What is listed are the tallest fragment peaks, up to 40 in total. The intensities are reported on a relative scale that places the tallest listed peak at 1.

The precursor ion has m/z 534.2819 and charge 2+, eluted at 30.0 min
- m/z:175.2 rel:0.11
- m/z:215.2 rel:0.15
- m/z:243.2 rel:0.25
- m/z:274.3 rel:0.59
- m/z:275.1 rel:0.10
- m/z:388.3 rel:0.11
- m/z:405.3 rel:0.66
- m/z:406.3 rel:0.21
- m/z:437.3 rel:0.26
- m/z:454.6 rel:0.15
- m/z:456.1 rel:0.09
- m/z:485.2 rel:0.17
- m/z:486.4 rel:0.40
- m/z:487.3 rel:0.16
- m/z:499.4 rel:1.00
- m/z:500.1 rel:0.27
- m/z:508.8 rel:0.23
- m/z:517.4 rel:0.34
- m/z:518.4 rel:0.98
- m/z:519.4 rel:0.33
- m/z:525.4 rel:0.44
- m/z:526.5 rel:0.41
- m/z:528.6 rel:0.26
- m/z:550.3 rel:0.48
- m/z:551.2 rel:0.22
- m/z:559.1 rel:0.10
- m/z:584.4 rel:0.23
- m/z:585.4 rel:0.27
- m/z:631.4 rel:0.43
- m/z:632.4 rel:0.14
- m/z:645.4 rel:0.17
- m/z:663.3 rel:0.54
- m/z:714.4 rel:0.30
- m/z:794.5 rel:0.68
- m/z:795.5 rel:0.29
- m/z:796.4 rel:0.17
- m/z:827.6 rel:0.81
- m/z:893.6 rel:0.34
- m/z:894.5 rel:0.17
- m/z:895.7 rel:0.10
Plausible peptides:
#1 SGEYLLMVR | 99%
Modified residues: none
Molecular formula: C47H78N12O14S
Theoretical neutral mass: 1066.5481 Da
Intensity explained: 52%
Residues the ladder does not order: S1-Y4, M7-V8
Peaks accounted for: 175.2: y1 | 405.3: y3 | 518.4: y4 | 631.4: y5 | 437.3: b4 | 550.3: b5 | 663.3: b6 | 893.6: b8 | 388.3: y3-NH3 | 645.4: b6-H2O | 274.3: y2 or b3 | 794.5: y6 or b7 | 525.4: precursor-H2O++ | 406.3: y3 isotope | 519.4: y4 isotope | 551.2: b5 isotope | 632.4: y5 isotope | 894.5: b8 isotope

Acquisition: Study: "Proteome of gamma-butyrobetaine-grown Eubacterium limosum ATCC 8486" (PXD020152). Taxonomy: Eubacterium limosum. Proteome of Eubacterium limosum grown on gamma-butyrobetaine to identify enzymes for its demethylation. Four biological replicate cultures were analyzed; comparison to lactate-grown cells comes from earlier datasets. Recorded for this sample: strain: ATCC 8486; genome: CP019962.1; material: cells; treatment: gamma-butyrobetaine as growth substrate; dose: 50 mM; medium: defined anaerobic low salt medium. Peptides were produced with trypsin as the protease. Data acquired on Orbitrap Fusion. Fragment tolerance: 0.5 m/z.